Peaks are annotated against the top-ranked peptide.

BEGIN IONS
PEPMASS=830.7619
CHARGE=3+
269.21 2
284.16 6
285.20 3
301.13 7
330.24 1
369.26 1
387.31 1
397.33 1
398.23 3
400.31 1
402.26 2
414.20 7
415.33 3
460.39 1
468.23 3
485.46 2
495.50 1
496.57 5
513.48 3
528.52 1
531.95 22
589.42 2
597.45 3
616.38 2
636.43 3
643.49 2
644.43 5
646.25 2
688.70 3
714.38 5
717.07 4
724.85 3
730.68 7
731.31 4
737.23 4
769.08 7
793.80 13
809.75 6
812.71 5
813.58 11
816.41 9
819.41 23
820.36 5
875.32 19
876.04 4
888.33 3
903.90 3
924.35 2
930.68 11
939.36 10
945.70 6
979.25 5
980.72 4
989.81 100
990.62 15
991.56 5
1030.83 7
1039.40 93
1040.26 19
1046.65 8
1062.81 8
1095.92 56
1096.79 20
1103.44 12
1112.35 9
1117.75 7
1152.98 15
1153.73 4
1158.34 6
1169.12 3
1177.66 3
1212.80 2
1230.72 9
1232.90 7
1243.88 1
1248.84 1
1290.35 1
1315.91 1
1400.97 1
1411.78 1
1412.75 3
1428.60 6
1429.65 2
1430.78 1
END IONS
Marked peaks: b2-NH3 at 284.16, b2 at 301.13, y3 at 398.23, b3 at 414.20, b3 M+1 at 415.33, b4 at 513.48, y9++ at 531.95, y5 at 644.43, y14++ at 793.80, y15++ at 875.32, b7-NH3 at 888.33, y16++ at 939.36, y17++ at 989.81, y18++ at 1039.40, b9-NH3 or b18++ at 1046.65, y9 at 1062.81, y19++ at 1095.92, y20++ at 1152.98, y10 at 1177.66, b12 at 1428.60, b12 M+1 at 1429.65
Call: WNIVTQYGTHIDAPIHFVENK(+8.01) [very strong, 99%]
Modifications: a heavy SILAC label on K21; Molecular formula: C109[13C]6H168N28[15N]2O32; Calculated monoisotopic mass: 2489.2583 Da; Precursor error: +2.2 ppm; Bonds covered: 11 of 20; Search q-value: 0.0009; Residues whose order the peaks leave open: G8-I11, A13-H16, F17-V18, E19-K21

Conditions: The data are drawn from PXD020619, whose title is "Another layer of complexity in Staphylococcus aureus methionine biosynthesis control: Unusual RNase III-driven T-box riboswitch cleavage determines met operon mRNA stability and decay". Species sampled: Staphylococcus aureus subsp. aureus str. Newman. The sample: strain: Newman; material: cells; medium: chemically defined medium without methionine; treatment: methionine addition after methionine deprivation; dose: 10 mM methionine. Protein digestion was performed with trypsin. Fragment tolerance: 0.5 m/z.